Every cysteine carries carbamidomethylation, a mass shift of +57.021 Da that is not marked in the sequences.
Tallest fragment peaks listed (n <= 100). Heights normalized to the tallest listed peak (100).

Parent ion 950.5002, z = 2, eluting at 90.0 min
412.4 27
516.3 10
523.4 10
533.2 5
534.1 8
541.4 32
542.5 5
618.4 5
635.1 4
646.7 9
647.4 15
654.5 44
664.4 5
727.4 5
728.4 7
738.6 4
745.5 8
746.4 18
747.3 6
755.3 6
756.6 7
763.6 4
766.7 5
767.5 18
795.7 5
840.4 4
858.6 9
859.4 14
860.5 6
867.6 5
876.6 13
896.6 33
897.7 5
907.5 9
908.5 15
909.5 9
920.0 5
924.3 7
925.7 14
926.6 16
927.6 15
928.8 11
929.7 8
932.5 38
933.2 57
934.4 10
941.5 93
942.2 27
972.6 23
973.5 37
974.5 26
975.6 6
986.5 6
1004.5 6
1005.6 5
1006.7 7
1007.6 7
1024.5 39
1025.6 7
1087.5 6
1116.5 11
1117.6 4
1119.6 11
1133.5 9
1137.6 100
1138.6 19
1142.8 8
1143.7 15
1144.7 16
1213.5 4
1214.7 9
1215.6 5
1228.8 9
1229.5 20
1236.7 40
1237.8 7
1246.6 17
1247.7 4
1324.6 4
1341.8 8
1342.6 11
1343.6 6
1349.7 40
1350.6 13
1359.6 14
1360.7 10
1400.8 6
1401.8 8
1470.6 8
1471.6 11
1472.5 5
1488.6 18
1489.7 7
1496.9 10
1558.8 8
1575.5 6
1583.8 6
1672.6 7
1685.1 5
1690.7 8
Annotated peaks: y4 = 412.4, a5 or y5-18 = 523.4, b5-18 = 533.2, b5-17 = 534.1, y5 = 541.4, y5 isotope = 542.5, b6-17 = 647.4, y6 = 654.5, b6 = 664.4, b7-18 = 745.5, b7-17 = 746.4, b7-17 isotope = 747.3, b7 = 763.6, y7 = 767.5, b8-18 = 858.6, b8-17 = 859.4, b8-17 isotope = 860.5, b8 = 876.6, y8 = 896.6, y8 isotope = 897.7, parent-18^2+ = 941.5, b9-18 = 986.5, b9 = 1004.5, b9 isotope = 1005.6, y9-17 = 1007.6, y9 = 1024.5, y9 isotope = 1025.6, b10-17 = 1116.5, b10-17 isotope = 1117.6, y10-18 = 1119.6, b10 = 1133.5, y10 = 1137.6, y10 isotope = 1138.6, b11-18 = 1228.8, b11-17 = 1229.5, y11 = 1236.7, y11 isotope = 1237.8, b11 = 1246.6, b11 isotope = 1247.7, b12-18 = 1341.8, y12 = 1349.7, y12 isotope = 1350.6, b12 = 1359.6, b12 isotope = 1360.7, y13 = 1496.9, b14-17 = 1558.8, y14 = 1583.8, y15 = 1685.1
Possible identities:
* QSTSFLVLQEILESDGK[Label:13C(6)]: 99%
Elemental formula: C77[13C]6H136N20O30
Calculated monoisotopic mass: 1898.9933 Da
Cleavages seen: 12 of 16
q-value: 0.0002
Protein match: PDZ and LIM domain protein 1 (Pdlim1, O70400)
Protein's organism: Mus musculus
Observed mass: 1898.986 Da

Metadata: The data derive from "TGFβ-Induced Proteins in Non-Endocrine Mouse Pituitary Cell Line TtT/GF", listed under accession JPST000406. The analysed material came from Mus musculus. The sample: strain: TtT/GF; material: cultured cells; silac mix: vehicle (light) and TGFβ (heavy); fraction: fraction 3. Proteolytic enzyme: trypsin. MS instrument: LTQ Orbitrap. MS2 resolution: low (0.5 m/z tolerance).